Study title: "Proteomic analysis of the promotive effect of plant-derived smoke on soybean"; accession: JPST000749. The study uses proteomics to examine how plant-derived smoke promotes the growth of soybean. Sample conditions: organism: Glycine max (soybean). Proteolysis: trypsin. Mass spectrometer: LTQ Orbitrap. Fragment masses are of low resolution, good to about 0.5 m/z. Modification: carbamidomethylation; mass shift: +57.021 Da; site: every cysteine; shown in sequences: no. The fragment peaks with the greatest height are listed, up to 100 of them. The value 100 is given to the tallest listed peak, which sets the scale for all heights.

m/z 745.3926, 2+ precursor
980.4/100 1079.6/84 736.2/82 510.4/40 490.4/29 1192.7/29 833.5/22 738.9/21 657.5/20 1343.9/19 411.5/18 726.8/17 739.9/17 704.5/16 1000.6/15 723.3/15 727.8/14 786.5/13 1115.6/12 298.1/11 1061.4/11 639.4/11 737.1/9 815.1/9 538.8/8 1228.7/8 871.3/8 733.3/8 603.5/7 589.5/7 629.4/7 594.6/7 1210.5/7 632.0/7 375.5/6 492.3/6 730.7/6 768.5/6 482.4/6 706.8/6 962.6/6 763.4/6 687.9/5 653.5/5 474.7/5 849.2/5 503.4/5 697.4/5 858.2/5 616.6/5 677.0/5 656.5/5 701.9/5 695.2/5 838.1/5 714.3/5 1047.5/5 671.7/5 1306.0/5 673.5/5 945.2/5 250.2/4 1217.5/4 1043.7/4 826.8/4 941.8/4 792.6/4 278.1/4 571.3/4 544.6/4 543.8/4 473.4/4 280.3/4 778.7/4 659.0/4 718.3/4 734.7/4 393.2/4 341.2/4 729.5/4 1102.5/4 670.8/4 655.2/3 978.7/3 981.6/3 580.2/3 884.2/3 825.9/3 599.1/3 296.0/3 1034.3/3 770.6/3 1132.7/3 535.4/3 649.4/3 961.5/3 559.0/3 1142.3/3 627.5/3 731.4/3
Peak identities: {"y_3+ +LDK": 375.5, "y_4+ +D": 490.4, "y_5+ +V": 589.5, "y_6+ +D": 704.5, "y_7+ +E": 833.5, "y_8+ +F": 980.4, "y_9+ +V": 1079.6, "y_10+ +I": 1192.7, "b_3+ +SPI": 298.1, "b_4+ +I": 411.5, "b_5+ +V": 510.4, "b_6+ +F": 657.5, "b_7+ +E": 786.5, "b_9+ +DV": 1000.6, "b_10+ +D": 1115.6, "b_11+ +L": 1228.7, "b_12+ +D": 1343.9, "y_4-NH3+": 473.4, "b_3-H2O+": 280.3, "b_6-H2O+": 639.4, "b_7-H2O+": 768.5, "p-H2O++": 736.2}
Likeliest peptide: SPIIVFEDVDLDK (99%)
Monoisotopic mass: 1488.7712 Da
Matched intensity: 56%
Observed mass: 1488.771 Da
Residues whose order the peaks leave open: S1-I3